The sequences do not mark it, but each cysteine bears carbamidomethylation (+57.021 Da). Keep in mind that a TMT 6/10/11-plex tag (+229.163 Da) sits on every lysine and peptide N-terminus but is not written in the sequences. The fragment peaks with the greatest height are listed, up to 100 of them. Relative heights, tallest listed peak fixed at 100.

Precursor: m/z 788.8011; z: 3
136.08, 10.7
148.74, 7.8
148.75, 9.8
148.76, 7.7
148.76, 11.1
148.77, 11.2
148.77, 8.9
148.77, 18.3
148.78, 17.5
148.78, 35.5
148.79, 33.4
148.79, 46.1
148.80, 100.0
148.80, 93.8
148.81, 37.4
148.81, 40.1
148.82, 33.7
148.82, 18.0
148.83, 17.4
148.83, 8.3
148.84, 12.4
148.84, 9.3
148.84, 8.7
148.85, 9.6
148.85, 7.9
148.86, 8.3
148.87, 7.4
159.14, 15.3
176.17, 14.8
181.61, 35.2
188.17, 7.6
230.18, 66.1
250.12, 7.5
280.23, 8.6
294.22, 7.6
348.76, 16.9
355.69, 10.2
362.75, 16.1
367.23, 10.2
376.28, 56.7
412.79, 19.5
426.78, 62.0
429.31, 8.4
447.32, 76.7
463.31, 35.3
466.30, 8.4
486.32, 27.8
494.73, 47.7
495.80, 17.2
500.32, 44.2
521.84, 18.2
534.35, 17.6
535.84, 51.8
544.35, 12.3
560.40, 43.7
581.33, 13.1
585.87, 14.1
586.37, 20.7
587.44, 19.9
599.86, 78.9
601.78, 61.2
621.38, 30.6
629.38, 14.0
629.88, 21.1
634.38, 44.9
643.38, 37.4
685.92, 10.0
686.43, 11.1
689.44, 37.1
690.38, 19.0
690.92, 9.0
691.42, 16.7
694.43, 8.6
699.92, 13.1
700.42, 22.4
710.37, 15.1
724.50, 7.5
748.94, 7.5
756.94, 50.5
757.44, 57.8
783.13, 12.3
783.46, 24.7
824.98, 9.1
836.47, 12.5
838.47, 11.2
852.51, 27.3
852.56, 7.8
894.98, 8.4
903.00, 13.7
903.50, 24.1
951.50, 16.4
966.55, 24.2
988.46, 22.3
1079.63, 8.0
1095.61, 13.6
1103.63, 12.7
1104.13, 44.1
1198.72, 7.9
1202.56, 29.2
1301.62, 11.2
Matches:
* KHQFAQSLNYEIAK (confident)
PTMs: only the fixed ones
Molecular formula: C100[13C]12H177N24[15N]3O28
Theoretical neutral mass: 2363.3570 Da
Explained intensity: 38%
Cleavages seen: 13 of 13
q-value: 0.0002
Source protein: Phosphate acetyltransferase (pta, P0A9M8)
Protein positions: 115-128
Taxon: Escherichia coli
Observed mass: 2363.381 Da
Annotation: 376.28 [y1], 447.32 [y2], 560.40 [y3], 689.44 [y4], 852.51 [y5], 966.55 [y6], 1079.63 [y7], 587.44 [b1], 294.22 [b1++], 724.50 [b2], 362.75 [b2++], 852.56 [b3], 426.78 [b3++], 500.32 [b4++], 535.84 [b5++], 1198.72 [b6], 599.86 [b6++], 643.38 [b7++], 699.92 [b8++], 756.94 [b9++], 838.47 [b10++], 903.00 [b11++], 429.31 [y2-H2O], 634.38 [b7-H2O++], 690.92 [b8-H2O++], 691.42 [b8-NH3++], 783.13 [precursor-NH3+++], 136.08 [imm. Y], 757.44 [b9++ M+1], 783.46 [precursor-NH3+++ M+1], 903.50 [b11++ M+1]

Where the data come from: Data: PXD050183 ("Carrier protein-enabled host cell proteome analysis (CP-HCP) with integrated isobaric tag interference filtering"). Material from Escherichia coli was analysed. Recorded for this sample: strain: DH5-alpha; material: cell lysate digest; medium: LB broth. Digestion protease: trypsin. Data were collected with HCD fragmentation on Orbitrap Fusion.